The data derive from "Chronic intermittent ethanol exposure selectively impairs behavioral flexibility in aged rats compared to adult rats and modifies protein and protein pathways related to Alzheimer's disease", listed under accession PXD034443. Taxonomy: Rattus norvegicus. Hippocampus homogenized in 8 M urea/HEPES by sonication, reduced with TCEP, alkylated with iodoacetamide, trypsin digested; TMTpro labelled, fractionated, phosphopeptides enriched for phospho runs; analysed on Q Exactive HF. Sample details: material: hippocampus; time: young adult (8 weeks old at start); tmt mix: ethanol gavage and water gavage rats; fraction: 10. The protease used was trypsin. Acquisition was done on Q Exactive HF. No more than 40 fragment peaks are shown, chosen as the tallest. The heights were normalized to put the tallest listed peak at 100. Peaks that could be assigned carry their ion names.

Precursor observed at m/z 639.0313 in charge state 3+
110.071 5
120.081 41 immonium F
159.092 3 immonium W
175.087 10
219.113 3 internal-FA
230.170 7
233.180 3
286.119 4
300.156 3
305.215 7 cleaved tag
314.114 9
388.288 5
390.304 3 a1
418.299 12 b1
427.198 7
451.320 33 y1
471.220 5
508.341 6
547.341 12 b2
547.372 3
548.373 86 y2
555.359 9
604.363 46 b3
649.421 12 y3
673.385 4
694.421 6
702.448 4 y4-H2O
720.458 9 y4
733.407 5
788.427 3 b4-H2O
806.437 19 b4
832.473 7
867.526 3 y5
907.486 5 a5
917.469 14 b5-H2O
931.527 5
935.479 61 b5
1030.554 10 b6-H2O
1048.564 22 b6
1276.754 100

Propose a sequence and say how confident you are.
(tmtpro)-LEGW(ox)ELFATPK(tmtpro)
Match probability: 0.90

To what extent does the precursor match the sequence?
The m/z should be 639.0322 in theory, so the error is -1.4 ppm.

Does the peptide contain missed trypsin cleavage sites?
No missed cleavages.

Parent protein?
NADH dehydrogenase [ubiquinone] 1 alpha subcomplex subunit 11 (Ndufa11, Q80W89), residues 130 to 140.

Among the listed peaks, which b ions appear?
b1, b2, b3, b4, b5 and b6.